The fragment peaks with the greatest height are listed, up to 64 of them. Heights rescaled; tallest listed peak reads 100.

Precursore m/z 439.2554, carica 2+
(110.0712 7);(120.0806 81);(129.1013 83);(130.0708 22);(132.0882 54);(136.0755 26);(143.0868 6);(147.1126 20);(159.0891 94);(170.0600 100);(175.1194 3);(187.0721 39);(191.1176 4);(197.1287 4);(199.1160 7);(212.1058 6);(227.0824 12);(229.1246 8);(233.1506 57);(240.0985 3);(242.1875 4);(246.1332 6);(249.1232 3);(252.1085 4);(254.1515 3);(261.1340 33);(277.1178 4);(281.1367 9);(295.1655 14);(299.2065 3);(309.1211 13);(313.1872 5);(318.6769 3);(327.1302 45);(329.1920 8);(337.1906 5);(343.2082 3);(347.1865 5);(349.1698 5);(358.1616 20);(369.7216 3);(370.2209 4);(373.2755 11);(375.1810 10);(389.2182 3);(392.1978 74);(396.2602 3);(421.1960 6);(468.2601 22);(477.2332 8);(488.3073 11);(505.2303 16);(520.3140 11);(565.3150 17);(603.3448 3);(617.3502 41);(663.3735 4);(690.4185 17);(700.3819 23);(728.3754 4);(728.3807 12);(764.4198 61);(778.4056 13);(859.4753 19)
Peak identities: 120.0806 [immonium F]; 129.1013 [y1-H2O]; 147.1126 [y1]; 242.1875 [y2-H2O]; 477.2332 [a4]; 488.3073 [y4]; 505.2303 [b4]; 617.3502 [y5]; 764.4198 [y6]
Assignment: LFEDLIK [good]
Modified residues: none | Elemental formula: C42H68N8O12 | Matched intensity: 26% | Backbone bonds with an ion: 5 of 6 | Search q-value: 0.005

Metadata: Protease for the digest: trypsin.